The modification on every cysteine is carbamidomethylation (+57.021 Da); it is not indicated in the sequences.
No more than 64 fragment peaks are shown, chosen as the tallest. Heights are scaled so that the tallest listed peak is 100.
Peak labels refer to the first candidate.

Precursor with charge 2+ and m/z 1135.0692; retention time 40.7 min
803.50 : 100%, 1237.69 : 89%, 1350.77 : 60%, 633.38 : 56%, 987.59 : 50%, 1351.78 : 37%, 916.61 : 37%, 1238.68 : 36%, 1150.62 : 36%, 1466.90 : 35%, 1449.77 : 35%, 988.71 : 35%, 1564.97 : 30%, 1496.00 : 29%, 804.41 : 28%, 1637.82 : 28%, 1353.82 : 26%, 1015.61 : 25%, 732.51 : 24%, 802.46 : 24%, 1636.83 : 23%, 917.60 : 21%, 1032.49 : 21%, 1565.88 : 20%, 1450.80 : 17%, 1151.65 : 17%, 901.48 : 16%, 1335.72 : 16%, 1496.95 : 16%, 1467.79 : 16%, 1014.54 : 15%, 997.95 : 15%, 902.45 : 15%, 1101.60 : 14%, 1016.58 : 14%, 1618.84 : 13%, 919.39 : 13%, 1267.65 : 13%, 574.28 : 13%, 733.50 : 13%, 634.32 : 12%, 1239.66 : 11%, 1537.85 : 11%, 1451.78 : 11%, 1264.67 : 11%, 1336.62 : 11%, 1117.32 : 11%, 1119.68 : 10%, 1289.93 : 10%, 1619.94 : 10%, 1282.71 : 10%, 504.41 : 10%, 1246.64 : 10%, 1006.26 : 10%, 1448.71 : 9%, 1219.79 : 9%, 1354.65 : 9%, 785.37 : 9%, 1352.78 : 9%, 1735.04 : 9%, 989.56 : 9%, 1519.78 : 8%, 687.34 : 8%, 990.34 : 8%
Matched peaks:
504.41: y4+
633.38: y5+ +E
732.51: y6+ +V
803.50: y7+ +A
916.61: y8+ +I
987.59: y9+ +A
1150.62: y10+ +Y
1237.69: y11+ +S
1350.77: y12+ +L
1449.77: y13+ +V
1564.97: y14+ +D
1735.04: y16+ +GL
919.39: b9+
1032.49: b10+ +L
1119.68: b11+ +S
1282.71: b12+ +Y
1353.82: b13+ +A
1466.90: b14+ +I
1537.85: b15+ +A
1636.83: b16+ +V
574.28: b6-H2O+
687.34: b7-H2O+
802.46: b8-H2O+
901.48: b9-H2O+
1014.54: b10-H2O+
1015.61: b10-NH3+
1101.60: b11-H2O+
1264.67: b12-H2O+
1335.72: b13-H2O+
1448.71: b14-H2O+
1519.78: b15-H2O+
1618.84: b16-H2O+
634.32: y5+ iso1
733.50: y6+ iso1
804.41: y7+ iso1
917.60: y8+ iso1
988.71: y9+ iso1
1016.58: b10-NH3+ iso1
1151.65: y10+ iso1
1238.68: y11+ iso1
1351.78: y12+ iso1
1354.65: b13+ iso1
1450.80: y13+ iso1
1467.79: b14+ iso1
1565.88: y14+ iso1
1619.94: b16-H2O+ iso1
1637.82: b16+ iso1
Rank 1: EYGGQGLDVLSYAIAVEELSR - 0.99
Formula: C100H157N25O35; Calculated mass: 2268.1274 Da; Bonds covered: 12 of 20; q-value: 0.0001; Precursor neutral mass: 2268.124 Da; Order taken from the database: E1-Q5, G6-L7, E18-R21

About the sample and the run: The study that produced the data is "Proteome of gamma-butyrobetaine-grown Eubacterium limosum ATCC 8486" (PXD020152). The biological source of the sample is Eubacterium limosum. Conditions of this sample: strain: ATCC 8486; genome: CP019962.1; material: cells; treatment: gamma-butyrobetaine as growth substrate; dose: 50 mM; medium: defined anaerobic low salt medium. Proteins were cut into peptides with trypsin. The experiment used Orbitrap Fusion as its mass spectrometer. Fragment tolerance: 0.5 m/z.